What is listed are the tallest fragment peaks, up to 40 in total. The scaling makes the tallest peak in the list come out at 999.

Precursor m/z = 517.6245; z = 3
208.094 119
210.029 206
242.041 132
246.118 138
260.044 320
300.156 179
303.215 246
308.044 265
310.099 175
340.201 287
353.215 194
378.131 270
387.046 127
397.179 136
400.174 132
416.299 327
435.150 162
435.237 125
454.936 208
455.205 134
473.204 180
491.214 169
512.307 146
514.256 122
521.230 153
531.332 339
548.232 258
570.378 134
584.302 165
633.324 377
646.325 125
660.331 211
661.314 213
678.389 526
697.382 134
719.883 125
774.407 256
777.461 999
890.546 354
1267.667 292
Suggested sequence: LGLDDFLVFDLRK
Confidence: 99%
Calculated mass: 1549.8504 Da; Error: +0.8 ppm; Share of listed intensity explained: 49%; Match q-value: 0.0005; From protein: ATPase synthesis protein 25, mitochondrial (ATP25, Q03153); Residues: 115-127; Measured neutral mass: 1549.852 Da
Annotation: y2 at 303.215, int DDF at 378.131, y3 at 416.299, int LDDF at 491.214, b5 at 514.256, y4 at 531.332, a6 at 633.324, b6 at 661.314, y5 at 678.389, b7 at 774.407, y6 at 777.461, y7 at 890.546, y10 at 1267.667

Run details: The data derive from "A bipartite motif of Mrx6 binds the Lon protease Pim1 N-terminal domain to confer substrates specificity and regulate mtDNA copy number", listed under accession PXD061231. Origin (species): Saccharomyces cerevisiae. Sample details: material: mitochondria. Digestion enzyme: trypsin. Data acquired on impact II. Note that fragments of known charge are reported as if singly charged.